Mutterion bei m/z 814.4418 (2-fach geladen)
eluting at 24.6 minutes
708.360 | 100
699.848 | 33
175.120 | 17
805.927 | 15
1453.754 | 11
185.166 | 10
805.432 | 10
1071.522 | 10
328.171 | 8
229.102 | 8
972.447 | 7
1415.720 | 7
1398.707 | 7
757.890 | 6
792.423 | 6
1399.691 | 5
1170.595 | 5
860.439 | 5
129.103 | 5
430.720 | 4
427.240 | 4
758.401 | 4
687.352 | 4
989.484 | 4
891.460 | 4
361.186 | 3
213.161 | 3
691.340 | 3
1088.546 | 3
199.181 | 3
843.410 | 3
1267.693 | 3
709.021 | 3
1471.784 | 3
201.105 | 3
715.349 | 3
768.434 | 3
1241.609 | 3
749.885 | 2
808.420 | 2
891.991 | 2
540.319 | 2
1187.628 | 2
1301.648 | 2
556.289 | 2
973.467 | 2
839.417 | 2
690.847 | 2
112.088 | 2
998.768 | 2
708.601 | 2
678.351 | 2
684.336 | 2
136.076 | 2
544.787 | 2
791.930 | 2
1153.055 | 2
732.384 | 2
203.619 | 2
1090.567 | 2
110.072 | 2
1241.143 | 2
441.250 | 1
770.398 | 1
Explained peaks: 175.120 = y1, 361.186 = y3, 732.384 = y6, 860.439 = y7, 430.720 = y7++, 989.484 = y8, 1088.546 = y9, 544.787 = y9++, 1187.628 = y10, 1415.720 = y12, 708.360 = y12++, 757.890 = y13++, 213.161 = b2, 441.250 = b4, 540.319 = b5, 768.434 = b7, 1267.693 = b11, 1453.754 = b13, 715.349 = y6-NH3, 843.410 = y7-NH3, 972.447 = y8-NH3, 1071.522 = y9-NH3, 1170.595 = y10-NH3, 1301.648 = y11-NH3, 1398.707 = y12-NH3, 699.848 = y12-NH3++, 185.166 = a2, 805.432 = parent-H2O++, 805.927 = parent-NH3++, 201.105 = internal PM-CO, 229.102 = internal PM, 328.171 = internal VPM, 427.240 = internal VPMV, 112.088 = imm(R-NH3)
Top hit: LVPMVVEQTNRGER
Certainty: 0.99
Not ruled out: none
PTMs: none | Elemental formula: C68H118N22O22S | Matched intensity: 80% | From protein: ATP-dependent Clp protease proteolytic subunit (clpP, A0A8S0WKV6) | Observed mass: 1626.869 Da | Termini: one end was not made by the enzyme | Order not fixed by the main ion series: P3-M4, T9-R11, G12-E13

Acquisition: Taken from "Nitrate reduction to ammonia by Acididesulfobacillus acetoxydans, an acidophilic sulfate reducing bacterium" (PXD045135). Origin (species): Acididesulfobacillus acetoxydans. Conditions of this sample: strain: DSM 29876; material: cells; medium: anoxic basal medium with glycerol and yeast extract; time: mid-exponential phase; treatment: sulfate as electron acceptor (20 mM sulfate). The proteins underwent trypsin digestion. The spectra come from Orbitrap Exploris 480, and fragmentation was by HCD.